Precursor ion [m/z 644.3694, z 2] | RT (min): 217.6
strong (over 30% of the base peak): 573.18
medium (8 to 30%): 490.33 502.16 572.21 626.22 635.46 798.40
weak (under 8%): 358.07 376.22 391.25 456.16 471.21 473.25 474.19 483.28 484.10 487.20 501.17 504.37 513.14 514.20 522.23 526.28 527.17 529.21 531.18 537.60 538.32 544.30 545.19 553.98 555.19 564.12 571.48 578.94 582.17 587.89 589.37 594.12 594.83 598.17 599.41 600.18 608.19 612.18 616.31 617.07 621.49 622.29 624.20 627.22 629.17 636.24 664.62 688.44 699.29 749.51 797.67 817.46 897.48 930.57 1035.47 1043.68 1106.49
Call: DELLEVVNK[+229.1629] 99%
Modified residues: a TMT 6/10/11-plex tag on K9; Precursor mass error: -3.3 ppm; Matched intensity: 25%; Bond coverage: 5 of 8; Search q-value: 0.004; Protein's organism: Rattus norvegicus; Residues the ladder does not order: D1-L4
Marked peaks: y1 at 376.22; y2-NH3 at 473.25; y2 at 490.33; a5 or y3-NH3 at 572.21; y3 at 589.37; b5 at 600.18; precursor-H2O^2+ at 635.46; y4 at 688.44; b6 at 699.29; b7 at 798.40; y5 at 817.46

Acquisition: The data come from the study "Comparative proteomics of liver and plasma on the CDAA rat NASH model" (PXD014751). The sample comes from Rattus norvegicus. Conditions of this sample: strain: Han Wistar (RjHan:WI); time: 12 weeks on diet; diet: CDAA and CSAA animals mixed in one TMT plex. Protease used: trypsin. The mass spectrometer used was Orbitrap Fusion Lumos, with CID as the fragmentation method. Fragment tolerance: 0.5 m/z.